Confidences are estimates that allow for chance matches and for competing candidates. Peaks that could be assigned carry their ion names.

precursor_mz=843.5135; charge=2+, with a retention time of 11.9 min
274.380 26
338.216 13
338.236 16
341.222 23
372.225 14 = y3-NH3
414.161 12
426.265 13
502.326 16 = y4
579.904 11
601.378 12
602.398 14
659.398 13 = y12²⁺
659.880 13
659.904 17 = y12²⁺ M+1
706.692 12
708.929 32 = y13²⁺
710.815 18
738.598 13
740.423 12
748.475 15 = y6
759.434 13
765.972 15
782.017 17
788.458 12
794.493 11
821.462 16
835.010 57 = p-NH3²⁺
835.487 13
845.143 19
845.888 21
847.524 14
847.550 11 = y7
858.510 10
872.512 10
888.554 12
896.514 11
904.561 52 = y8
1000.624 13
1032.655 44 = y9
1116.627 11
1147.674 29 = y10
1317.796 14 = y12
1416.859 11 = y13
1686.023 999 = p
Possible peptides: {"VGLVAVDKGVFVLNKK": "99%"}
Formula: C79H136N20O20; Theoretical neutral mass: 1685.0240 Da; Share of listed intensity explained: 76%; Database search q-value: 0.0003; From protein: Complement C3 (C3, Q2UVX4); Location: 591-606; Neutral mass: 1685.012 Da; Order not fixed by the main ion series: V1-L3, A5-V6, F11-V12, L13-K16

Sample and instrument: Proteins were cut into peptides with trypsin.